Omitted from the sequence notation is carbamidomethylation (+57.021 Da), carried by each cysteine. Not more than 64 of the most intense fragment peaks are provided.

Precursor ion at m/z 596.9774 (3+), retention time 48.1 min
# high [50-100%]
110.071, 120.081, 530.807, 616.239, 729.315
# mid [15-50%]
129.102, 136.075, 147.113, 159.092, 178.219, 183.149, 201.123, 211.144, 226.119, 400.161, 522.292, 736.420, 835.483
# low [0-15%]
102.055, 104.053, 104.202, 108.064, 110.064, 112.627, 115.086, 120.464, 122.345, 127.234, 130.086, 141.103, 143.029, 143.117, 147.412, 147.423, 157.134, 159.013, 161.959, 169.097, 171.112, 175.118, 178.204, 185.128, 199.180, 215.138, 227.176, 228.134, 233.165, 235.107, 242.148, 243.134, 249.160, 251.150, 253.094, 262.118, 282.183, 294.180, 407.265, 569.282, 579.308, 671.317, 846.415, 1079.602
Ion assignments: {"imm(F)": 120.081, "b6": 729.315, "y9++": 530.807, "imm(H)": 110.071, "b5": 616.239, "y1-H2O": 129.102, "y7": 835.483, "y6": 736.420, "int. PQ": 226.119, "y9-NH3++": 522.292, "int. LP": 211.144, "y1": 147.113, "b3": 400.161, "int. LP-CO": 183.149, "int. TI": 215.138, "y2": 294.180, "int. IL": 227.176, "b2": 253.094, "int. FS": 235.107, "int. IL-CO": 199.180, "int. QV": 228.134, "y3": 407.265, "int. EL": 243.134, "y1-NH3": 130.086, "imm(E)": 102.055}
Best hit: DHFSELPQVDTILFK
Estimated probability: 99%
Modifications: none
Theoretical neutral mass: 1787.9094 Da
Mass error: +0.5 ppm
Cleavages seen: 9 of 14
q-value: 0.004
Observed mass: 1787.910 Da
Termini: one end was not made by the enzyme
Residues whose order the peaks leave open: D1-H2, S4-E5, P7-Q8, D10-I12

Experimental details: Synthetic tryptic peptides representing human proteins were made in pools of about 1,000 peptides and measured by LC-MS/MS. Runs differ by peptide pool and by fragmentation method (HCD, CID, ETD, EThCD), to build a spectral library for deep-learning spectrum prediction. Tandem mass spectra were obtained on Orbitrap Fusion ETD by means of HCD fragmentation. The sample consists of synthetic peptides.